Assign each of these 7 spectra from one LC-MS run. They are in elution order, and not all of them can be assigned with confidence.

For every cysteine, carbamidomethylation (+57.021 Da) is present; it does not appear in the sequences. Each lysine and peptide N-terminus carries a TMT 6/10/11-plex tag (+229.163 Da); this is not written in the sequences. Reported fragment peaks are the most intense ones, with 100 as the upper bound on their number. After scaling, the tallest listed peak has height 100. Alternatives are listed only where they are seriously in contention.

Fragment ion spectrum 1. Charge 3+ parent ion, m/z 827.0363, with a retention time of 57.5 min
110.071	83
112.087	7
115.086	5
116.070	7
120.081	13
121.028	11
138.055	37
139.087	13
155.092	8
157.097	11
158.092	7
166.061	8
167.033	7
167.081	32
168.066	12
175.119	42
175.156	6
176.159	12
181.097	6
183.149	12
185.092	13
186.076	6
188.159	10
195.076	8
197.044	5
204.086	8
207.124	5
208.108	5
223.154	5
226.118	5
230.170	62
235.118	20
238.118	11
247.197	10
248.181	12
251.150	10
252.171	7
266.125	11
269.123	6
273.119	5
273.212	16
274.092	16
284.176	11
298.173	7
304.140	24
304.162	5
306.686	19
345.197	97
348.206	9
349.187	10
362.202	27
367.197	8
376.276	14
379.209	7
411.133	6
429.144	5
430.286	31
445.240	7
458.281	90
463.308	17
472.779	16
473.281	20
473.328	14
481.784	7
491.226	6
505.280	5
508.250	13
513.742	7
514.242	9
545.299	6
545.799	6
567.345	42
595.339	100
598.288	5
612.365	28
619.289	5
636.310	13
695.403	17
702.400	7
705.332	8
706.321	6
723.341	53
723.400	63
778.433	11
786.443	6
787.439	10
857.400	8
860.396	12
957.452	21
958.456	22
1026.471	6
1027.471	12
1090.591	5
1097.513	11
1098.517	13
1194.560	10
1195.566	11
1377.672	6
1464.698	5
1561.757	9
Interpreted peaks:
y1 +R 175.119
y2 +E 304.162
y3++ +F 226.118
y4 +G 508.250
y5 +Q 636.310
y6 +S 723.341
y7 +H 860.396
y8 +P 957.452
b1 +D 345.197
b2 +L 458.281
b3 +H 595.339
b3++ 298.173
b4 +Q 723.400
b4++ 362.202
y1-NH3 158.092
y4-NH3 491.226
y5-NH3 619.289
y6-H2O 705.332
y6-NH3 706.321
y9-H3PO4 1026.471
y9-H3PO4++ 513.742
y10-H3PO4 1097.513
y11-H3PO4 1194.560
b6-H3PO4++ 445.240
b8-H3PO4++ 545.299
a2 430.286
a3 567.345
a4 695.403
internal SP-CO 157.097
internal SP-H2O 167.081
internal SP 185.092
internal PH-CO 207.124
internal LH-CO 223.154
internal PH 235.118
internal LH 251.150
internal HQ 266.125
internal SQG 273.119
internal LHQ 379.209
Imm-H 110.071
Imm-R-NH3 112.087
Imm-F 120.081
tag ion 230.170
b8-H3PO4++ isotope 545.799
y8 isotope 958.456
y10-H3PO4 isotope 1098.517
y11-H3PO4 isotope 1195.566
Best hit: DLHQPS(ph)LSPAS(ph)PHSQGFER [likely, 80%] / DLHQPSLS(ph)PAS(ph)PHSQGFER [unlikely, 15%]
From protein: Oxysterol-binding protein-related protein 8 (OSBPL8, Q9BZF1)

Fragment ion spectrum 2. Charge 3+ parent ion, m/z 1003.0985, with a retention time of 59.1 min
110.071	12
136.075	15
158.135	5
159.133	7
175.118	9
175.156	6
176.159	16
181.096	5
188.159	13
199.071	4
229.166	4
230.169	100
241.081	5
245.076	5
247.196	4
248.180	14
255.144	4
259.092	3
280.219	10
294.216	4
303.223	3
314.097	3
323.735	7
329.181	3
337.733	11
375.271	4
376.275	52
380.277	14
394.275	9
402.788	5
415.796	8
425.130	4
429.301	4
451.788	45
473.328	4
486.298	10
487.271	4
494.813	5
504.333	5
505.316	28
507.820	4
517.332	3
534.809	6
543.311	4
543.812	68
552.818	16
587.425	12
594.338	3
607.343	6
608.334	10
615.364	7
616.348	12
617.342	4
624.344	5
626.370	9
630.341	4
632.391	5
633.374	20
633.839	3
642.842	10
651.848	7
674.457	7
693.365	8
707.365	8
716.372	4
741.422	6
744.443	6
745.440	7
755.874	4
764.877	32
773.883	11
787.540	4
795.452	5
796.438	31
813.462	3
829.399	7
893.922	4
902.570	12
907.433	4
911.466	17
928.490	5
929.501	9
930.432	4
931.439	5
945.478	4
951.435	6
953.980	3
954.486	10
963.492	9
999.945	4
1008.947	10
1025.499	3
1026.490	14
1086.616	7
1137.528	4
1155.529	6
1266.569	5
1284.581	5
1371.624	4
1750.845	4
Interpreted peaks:
y1 +K 376.275
y2 +Q 504.333
y3 +Q 632.391
b1 +K 587.425
b1++ 294.216
b2 +S 674.457
b2++ 337.733
b3 +L 787.540
b3++ 394.275
b4 +D 902.570
b4++ 451.788
y3-NH3 615.364
b5-H3PO4++ 486.298
b6-H3PO4 1086.616
b6-H3PO4++ 543.812
b7-H3PO4++ 608.334
b8-H3PO4++ 651.848
b9-H3PO4++ 716.372
b10-H3PO4++ 773.883
Imm-Y 136.075
tag ion 230.169
Best hit: KSLDS(ph)DESEDEEDDY(ph)QQK [likely, 80%] / KSLDS(ph)DES(ph)EDEEDDYQQK [unlikely, 15%]
From protein: 28 kDa heat- and acid-stable phosphoprotein (PDAP1, Q13442)

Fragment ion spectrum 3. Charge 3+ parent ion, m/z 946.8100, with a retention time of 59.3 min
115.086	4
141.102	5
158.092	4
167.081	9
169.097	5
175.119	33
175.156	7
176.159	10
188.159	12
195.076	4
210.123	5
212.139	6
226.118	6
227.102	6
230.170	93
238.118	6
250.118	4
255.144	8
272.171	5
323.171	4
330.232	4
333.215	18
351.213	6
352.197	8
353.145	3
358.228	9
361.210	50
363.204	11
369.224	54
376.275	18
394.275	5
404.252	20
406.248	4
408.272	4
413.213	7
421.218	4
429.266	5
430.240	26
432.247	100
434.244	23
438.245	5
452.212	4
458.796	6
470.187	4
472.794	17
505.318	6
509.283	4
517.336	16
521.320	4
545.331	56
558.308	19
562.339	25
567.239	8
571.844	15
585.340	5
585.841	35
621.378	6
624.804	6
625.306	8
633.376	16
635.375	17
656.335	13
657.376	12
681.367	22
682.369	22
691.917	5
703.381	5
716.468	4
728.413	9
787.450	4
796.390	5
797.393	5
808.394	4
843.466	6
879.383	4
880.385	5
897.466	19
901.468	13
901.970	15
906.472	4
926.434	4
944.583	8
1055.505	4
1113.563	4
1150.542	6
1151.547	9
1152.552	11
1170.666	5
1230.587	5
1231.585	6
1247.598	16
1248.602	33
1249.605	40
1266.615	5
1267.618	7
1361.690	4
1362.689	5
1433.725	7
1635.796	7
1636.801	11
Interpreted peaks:
y1 +R 175.119
y4 +PGT 430.240
y6 +PE 656.335
b2 +EK 716.468
b3++ +V 408.272
b4 +E 944.583
b4++ 472.794
b5++ +P 521.320
b6 +E 1170.666
b6++ 585.841
b7++ +V 635.375
b8++ +L 691.917
b11++ +STD 843.466
y1-NH3 158.092
y4-NH3 413.213
y10-H3PO4 1055.505
tag ion 230.170
Best hit: EKVEPEVLSTDTQTS(ph)PEPGTR [likely, 75%] / EKVEPEVLSTDTQT(ph)SPEPGTR [unlikely, 15%] / EKVEPEVLSTDT(ph)QTSPEPGTR [unlikely, 5%]
From protein: Lysine-specific demethylase 5A (KDM5A, P29375)

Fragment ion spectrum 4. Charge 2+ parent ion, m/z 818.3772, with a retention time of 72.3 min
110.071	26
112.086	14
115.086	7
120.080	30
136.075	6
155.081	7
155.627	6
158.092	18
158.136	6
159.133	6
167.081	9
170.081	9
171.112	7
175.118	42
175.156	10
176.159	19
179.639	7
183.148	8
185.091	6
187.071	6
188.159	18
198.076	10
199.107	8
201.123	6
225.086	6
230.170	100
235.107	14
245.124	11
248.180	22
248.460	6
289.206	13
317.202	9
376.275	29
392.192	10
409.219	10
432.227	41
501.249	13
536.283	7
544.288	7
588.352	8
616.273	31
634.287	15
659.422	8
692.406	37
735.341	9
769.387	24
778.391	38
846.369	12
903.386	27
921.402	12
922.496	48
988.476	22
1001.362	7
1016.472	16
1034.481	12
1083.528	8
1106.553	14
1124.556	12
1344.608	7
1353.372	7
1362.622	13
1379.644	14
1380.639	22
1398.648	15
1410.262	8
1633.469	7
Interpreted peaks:
y1 +R 175.118
y3 +FS 409.219
y6 +GLL 692.406
y8 +TE 922.496
b1 +S 317.202
b2 +D 432.227
b7 1001.362
y1-NH3 158.092
y2-NH3 245.124
y3-NH3 392.192
y10-H3PO4 1106.553
b3-H3PO4 501.249
b4-H3PO4 616.273
b6-H3PO4 846.369
b7-H3PO4 903.386
b8-H3PO4 1016.472
a1 289.206
prec-H3PO4++ 769.387
Imm-R-NH3 112.086
Imm-F 120.080
tag ion 230.170
Best hit: SDS(ph)DTEGLLFSR [probable, 95%]
PTMs: phosphorylation on S3 | Bond coverage: 7 of 11 | From protein: Band 4.1-like protein 1 (EPB41L1, Q9H4G0)

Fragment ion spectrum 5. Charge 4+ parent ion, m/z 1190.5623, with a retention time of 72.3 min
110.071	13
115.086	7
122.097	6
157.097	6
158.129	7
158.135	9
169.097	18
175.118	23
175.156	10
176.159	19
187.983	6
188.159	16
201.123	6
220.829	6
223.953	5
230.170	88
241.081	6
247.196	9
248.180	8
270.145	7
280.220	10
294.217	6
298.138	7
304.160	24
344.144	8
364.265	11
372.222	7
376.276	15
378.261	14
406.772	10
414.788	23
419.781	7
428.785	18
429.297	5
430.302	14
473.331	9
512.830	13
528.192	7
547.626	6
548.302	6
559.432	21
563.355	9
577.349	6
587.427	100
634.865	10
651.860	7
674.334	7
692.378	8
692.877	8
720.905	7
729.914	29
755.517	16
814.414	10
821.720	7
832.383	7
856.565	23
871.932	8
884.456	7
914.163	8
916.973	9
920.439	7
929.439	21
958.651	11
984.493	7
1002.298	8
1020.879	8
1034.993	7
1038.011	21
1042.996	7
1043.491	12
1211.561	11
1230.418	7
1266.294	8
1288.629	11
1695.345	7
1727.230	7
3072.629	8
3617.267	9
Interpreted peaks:
y1 +R 175.118
y2 +E 304.160
y10++ 729.914
y15++ 1038.011
b1 +K 587.427
b1++ 294.217
b3 +PA 755.517
b3++ 378.261
b4 +T 856.565
b4++ 428.785
b6++ +PA 512.830
b7++ +E 577.349
b8++ +D 634.865
b9++ +D 692.378
b11++ +ED 814.414
b12++ +D 871.932
b13++ +D 929.439
b15++ +ID 1043.491
y7-NH3 884.456
y10-H2O++ 720.905
y20-H3PO4++ 1288.629
b4-H2O++ 419.781
b13-H2O++ 920.439
a1 559.432
internal PA 169.097
internal PAT 270.145
internal PAE 298.138
internal DDI 344.144
internal PAEDD 528.192
tag ion 230.170
b9++ isotope 692.877
Best hit: KPATPAEDDEDDDIDLFGS(ph)DNEEEDKEAAQLREER [probable, 90%]
PTMs: phosphorylation on S19 | Bond coverage: 15 of 34 | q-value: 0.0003 | From protein: Elongation factor 1-delta (EEF1D, P29692)

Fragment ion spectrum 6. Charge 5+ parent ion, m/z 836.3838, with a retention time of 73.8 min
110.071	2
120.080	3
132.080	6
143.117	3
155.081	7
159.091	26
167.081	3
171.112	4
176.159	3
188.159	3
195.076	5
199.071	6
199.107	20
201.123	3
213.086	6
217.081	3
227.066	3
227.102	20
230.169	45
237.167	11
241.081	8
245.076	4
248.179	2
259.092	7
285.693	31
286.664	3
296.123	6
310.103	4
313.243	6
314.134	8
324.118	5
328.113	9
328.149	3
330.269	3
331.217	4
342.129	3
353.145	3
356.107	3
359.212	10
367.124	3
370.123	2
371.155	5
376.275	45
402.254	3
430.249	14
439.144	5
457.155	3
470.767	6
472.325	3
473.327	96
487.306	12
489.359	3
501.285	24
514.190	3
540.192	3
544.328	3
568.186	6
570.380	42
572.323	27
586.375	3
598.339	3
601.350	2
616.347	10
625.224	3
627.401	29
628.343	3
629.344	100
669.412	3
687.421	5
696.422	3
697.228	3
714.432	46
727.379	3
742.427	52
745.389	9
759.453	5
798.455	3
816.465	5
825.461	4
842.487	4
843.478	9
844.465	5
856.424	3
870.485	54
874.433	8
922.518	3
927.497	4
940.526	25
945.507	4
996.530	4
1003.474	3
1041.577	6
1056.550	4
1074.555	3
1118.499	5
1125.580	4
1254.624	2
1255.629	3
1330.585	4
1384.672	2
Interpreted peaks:
y1 +K 376.275
y2 +P 473.327
y2++ 237.167
y3 +P 570.380
y3++ 285.693
y4 +G 627.401
y5 +S 714.432
y6 +E 843.478
y7 +P 940.526
y7++ 470.767
y8 +T 1041.577
b1 +E 359.212
b2 +A 430.249
b3 +A 501.285
b4 +A 572.323
b5 +G 629.344
b6 +I 742.427
b7 +Q 870.485
y5-H2O 696.422
y6-H2O 825.461
y7-H2O 922.518
b9-H3PO4 1125.580
b10-H3PO4 1254.624
a1 331.217
a2 402.254
a4 544.328
a5 601.350
a7 842.487
internal GI-CO 143.117
internal GP 155.081
internal GI 171.112
internal ES-H2O 199.071
internal TP 199.107
internal VT 201.123
internal ES 217.081
internal ED-H2O 227.066
internal PE 227.102
internal EE-H2O 241.081
internal ED 245.076
internal EE 259.092
internal PES-H2O 296.123
internal PES 314.134
internal TPE 328.149
internal PESG 371.155
internal EK 487.306
internal KEV 586.375
internal EEK-H2O 598.339
internal EEK 616.347
internal KEVT 687.421
internal EEEK 745.389
Imm-W 159.091
tag ion 230.169
b10-H3PO4 isotope 1255.629
Best hit: EAAAGIQWS(ph)EEET(ph)EDEEEEKEVTPESGPPK [likely, 75%] / EAAAGIQWS(ph)EEETEDEEEEKEVT(ph)PESGPPK [unlikely, 10%] / EAAAGIQWSEEET(ph)EDEEEEKEVT(ph)PESGPPK [unlikely, 10%]
From protein: 28S rRNA (cytosine(4447)-C(5))-methyltransferase (NOP2, P46087)

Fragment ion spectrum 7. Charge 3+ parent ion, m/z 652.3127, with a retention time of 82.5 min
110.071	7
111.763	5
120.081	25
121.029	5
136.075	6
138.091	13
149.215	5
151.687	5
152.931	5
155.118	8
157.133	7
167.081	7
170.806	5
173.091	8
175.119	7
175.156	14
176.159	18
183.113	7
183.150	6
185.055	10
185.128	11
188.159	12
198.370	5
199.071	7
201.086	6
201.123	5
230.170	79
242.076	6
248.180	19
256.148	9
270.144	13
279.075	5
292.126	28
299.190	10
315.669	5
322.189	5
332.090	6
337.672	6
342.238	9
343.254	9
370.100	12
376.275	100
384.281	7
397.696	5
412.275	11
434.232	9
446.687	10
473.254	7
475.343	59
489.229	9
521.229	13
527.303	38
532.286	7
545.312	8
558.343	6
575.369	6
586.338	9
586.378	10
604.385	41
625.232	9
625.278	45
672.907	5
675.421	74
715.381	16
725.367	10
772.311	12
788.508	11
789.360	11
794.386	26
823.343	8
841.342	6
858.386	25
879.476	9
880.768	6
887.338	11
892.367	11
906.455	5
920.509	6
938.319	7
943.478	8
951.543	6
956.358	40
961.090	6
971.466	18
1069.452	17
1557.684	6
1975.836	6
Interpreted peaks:
y1 +K 376.275
y2 +V 475.343
y3 +E 604.385
y4 +A 675.421
y5 +I 788.508
b3 +S(ph)LD 625.278
b4 +M(ox) 772.311
b5 +D 887.338
y3-H2O 586.378
b2-H3PO4 412.275
b3-H3PO4 527.303
b5-H3PO4 789.360
b5-CH4SO 823.343
b6-H3PO4 956.358
b7-H3PO4 1069.452
tag ion 230.170
Best hit: S(ph)LDM(ox)DS(ph)IIAEVK [confident, 99%]
PTMs: phosphorylation on S1, oxidation on M4 and phosphorylation on S6 | Bond coverage: 8 of 11 | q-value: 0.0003 | From protein: Keratin, type II cytoskeletal 8 (KRT8, P05787)

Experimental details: The sample was sourced from Homo sapiens. Sample conditions: strain: KKU-100; material: biliary tract cancer cells; extract: IMAC phosphopeptide enrichment. Proteins were digested with trypsin. Spectra from Q Exactive.